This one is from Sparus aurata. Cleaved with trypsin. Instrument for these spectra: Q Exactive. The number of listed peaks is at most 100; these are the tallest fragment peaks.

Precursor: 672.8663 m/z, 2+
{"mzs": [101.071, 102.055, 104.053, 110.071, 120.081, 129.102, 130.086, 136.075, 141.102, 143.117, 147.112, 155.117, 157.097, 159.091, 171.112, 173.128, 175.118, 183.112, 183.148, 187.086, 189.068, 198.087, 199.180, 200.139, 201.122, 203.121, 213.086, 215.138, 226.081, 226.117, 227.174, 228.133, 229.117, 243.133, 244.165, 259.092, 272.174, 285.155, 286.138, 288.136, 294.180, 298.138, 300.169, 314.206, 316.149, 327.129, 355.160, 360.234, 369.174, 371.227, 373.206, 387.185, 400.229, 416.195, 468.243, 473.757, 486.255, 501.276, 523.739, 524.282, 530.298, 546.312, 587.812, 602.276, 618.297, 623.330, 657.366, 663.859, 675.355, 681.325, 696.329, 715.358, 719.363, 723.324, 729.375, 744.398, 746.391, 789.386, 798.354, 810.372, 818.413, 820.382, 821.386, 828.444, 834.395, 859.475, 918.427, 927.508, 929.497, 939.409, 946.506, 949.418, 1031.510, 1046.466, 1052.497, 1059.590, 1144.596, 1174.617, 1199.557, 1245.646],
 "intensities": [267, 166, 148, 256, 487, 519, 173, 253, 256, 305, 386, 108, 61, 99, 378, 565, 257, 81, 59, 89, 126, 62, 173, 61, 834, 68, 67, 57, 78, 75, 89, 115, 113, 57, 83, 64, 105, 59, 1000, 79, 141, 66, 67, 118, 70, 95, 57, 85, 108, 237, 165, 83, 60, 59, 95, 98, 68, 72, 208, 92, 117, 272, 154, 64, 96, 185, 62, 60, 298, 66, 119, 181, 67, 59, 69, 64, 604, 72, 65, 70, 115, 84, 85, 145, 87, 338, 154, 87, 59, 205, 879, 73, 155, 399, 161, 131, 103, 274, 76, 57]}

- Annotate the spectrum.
  147.112 y1+ +K; 360.234 y3+ +GR; 546.312 y4+ +W; 675.355 y5+ +E; 746.391 y6+ +A; 859.475 y7+ +L; 946.506 y8+ +S; 473.757 y8++; 1059.590 y9+ +I; 530.298 y9++; 1174.617 y10+ +D; 587.812 y10++; 1245.646 y11+ +A; 623.330 y11++; 171.112 b2+ +VA; 286.138 b3+ +D; 486.255 b5+ +IS; 129.102 y1-H2O+; 130.086 y1-NH3+; 468.243 b5-H2O+; 143.117 a2+; 663.859 precursor-H2O++; 298.138 internal-DIS-H2O; 314.206 internal-ISL; 316.149 internal-DIS; 387.185 internal-ADIS; 102.055 immonium E; 159.091 immonium W

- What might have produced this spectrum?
  VADISLAEWGRK - near certain, 99%

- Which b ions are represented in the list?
  b2, b3 and b5.